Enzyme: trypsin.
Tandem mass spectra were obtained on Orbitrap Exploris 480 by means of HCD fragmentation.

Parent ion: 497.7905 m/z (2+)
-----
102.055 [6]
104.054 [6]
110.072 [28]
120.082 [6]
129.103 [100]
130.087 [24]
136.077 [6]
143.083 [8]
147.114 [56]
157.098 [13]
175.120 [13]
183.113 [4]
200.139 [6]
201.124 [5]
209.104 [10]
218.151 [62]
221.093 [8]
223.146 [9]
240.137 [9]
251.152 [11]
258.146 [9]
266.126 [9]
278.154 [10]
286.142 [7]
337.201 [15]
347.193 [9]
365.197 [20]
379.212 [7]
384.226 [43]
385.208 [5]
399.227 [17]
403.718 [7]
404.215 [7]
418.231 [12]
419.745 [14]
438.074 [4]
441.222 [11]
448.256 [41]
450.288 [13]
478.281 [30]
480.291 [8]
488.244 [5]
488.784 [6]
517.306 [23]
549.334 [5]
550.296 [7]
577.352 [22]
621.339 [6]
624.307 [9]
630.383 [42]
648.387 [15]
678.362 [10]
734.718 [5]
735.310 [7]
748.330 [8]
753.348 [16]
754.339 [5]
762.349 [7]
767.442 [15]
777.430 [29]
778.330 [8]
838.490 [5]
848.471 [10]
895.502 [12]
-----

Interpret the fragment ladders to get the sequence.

Precursor: m/z 497.7905; charge: 2+; neutral mass: 993.566 Da.

y series (read from the C-terminus; start 19.018, water plus a proton):
y1 147.114: +128.096 = K
y2 218.151: +71.037 = A
y3 347.193: +129.042 = E
y4 418.231: +71.038 = A
y5 517.306: +99.075 = V
y6 630.383: +113.077 = L/I
y7 767.442: +137.059 = H
y8 838.490: +71.048 = A
y9 895.502: +57.012 = G
Remaining mass between the last y ion and MH+: 99.07 = V

With a proton (1.007) as the starting point, the b ladder from the N-terminus reads:
b ion 157.098: +156.091 = a gap that could be R, or G + V
b ion 365.197: +208.099 = a gap that could be A + H
b ion 478.281: +113.084 = L/I
b ion 577.352: +99.071 = V
b ion 648.387: +71.035 = A
b ion 777.430: +129.043 = E
b ion 848.471: +71.041 = A
Remainder from the last b ion to MH+ minus water: 128.09 = K

The peptide comes out as VGAHLVAEAK, calculated mass 993.561 Da. Caveat: nothing in these steps tells L from I.

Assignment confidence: 0.99
Identified fragments:
ion	m/z
a2	129.103
y2	218.151
y1	147.114
y7^2	384.226
y6	630.383
y9^2	448.256
b5	478.281
b8	777.430
Imm-H	110.072
y1-NH3	130.087
y5	517.306
b6	577.352
b4	365.197
y7	767.442
a4	337.201
b7	648.387
y8^2	419.745
a5	450.288
b2	157.098
y4	418.231
y9	895.502
internal HL	251.152
internal AH	209.104
b9	848.471
internal GAH	266.126
y3	347.193
internal GAHL	379.212
a3	200.139
Imm-E	102.055
prec-H2O^2	488.784
y8	838.490
y2-NH3	201.124